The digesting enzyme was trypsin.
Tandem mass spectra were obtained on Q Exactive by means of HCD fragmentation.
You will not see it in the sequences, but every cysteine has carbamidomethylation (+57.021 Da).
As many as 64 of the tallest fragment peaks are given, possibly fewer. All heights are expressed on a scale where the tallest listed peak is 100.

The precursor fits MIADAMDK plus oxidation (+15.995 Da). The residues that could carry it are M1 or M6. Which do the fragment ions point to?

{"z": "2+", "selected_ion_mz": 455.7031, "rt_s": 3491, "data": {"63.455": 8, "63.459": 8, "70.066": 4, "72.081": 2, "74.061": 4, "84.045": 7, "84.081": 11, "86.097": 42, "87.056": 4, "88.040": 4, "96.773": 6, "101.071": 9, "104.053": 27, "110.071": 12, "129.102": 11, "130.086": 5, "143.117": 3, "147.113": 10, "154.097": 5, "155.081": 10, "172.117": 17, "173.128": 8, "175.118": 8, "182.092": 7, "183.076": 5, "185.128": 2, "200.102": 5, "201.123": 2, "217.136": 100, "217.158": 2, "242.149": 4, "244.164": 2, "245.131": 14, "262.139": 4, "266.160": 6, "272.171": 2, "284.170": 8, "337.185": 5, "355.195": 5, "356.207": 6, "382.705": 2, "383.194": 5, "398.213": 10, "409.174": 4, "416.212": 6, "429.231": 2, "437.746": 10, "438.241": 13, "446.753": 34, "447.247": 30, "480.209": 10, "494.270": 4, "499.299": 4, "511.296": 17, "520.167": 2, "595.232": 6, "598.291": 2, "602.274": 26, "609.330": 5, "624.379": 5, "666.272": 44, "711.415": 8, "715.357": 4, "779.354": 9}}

Agreement with b2 at 245.131, y4 at 480.209 and y6 at 666.272 is found for M6 but not for M1. The modified site is M6, giving MIADAM[Oxidation]DK.

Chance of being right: 99%
Peak labels:
mz,ion
84.081,imm K-NH3
86.097,imm L/I
88.040,imm D
104.053,imm M
129.102,y1-H2O
130.086,y1-NH3
147.113,y1
185.128,int. IA
217.136,a2
245.131,b2
262.139,y2
409.174,y3
416.212,y4-CH4SO
480.209,y4
595.232,y5
602.274,y6-CH4SO
666.272,y6
715.357,y7-CH4SO
779.354,y7